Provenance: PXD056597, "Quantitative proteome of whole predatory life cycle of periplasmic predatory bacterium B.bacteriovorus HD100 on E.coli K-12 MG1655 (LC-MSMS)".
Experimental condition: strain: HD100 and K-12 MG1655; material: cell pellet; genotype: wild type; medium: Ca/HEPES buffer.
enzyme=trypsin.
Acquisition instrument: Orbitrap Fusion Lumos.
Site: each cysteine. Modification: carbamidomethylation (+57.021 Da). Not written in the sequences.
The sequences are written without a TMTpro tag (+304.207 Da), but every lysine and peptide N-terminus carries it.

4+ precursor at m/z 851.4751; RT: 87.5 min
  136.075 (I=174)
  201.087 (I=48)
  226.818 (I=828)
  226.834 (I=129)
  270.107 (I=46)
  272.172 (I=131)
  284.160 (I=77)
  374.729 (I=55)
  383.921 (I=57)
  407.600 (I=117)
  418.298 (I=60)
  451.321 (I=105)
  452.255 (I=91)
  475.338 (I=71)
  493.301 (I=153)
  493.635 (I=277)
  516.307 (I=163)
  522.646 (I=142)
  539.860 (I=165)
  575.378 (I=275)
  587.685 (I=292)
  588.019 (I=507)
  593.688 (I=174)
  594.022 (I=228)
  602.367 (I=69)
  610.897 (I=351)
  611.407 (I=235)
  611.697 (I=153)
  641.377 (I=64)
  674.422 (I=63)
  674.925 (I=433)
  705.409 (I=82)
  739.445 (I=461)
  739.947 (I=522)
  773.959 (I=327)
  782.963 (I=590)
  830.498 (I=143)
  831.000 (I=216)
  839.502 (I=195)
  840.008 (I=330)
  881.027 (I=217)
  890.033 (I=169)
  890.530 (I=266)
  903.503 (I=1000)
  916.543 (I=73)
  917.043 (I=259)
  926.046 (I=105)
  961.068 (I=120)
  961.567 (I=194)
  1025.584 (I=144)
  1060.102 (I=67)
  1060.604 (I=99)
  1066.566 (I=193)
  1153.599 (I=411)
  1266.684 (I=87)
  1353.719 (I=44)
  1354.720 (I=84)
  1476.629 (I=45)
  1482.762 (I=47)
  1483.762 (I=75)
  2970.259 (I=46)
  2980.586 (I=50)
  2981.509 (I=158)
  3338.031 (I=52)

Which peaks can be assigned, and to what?
y8 at 903.503, b9^2 at 782.963, b8^2+i at 739.947, b8^2 at 739.445, b7^2 at 674.925, y10 at 1153.599, b6^2 at 610.897, b10^2+i at 840.008, b9-18^2 at 773.959, b5^2 at 575.378, b11^2+i at 890.530, b11-18^2 at 881.027, b10-18^2+i at 831.000, b10^2 at 839.502, b13^2+i at 961.567, y9 at 1066.566, imm Y at 136.075, b11^2 at 890.033, b4^2 at 539.860, b14^2 at 1025.584, b10-18^2 at 830.498, b13^2 at 961.068, b15-18^2+i at 1060.604, y8^2 at 452.255, y11 at 1266.684, y6 at 705.409, y13+i at 1483.762, b12-18^2 at 916.543, b3^2 at 475.338, b15-18^2 at 1060.102, b1 at 418.298, EA internal at 201.087, y13 at 1482.762, y12 at 1353.719

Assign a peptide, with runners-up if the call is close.
LKVEAAQESLTAAESLSYPTLNFVGR [0.99]

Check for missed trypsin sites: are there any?
The number of missed sites is 1: after K2.

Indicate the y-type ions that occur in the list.
y6, y8, y9, y10, y11, y12 and y13.

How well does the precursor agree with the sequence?
Calculated m/z: 851.4746; error: +0.6 ppm.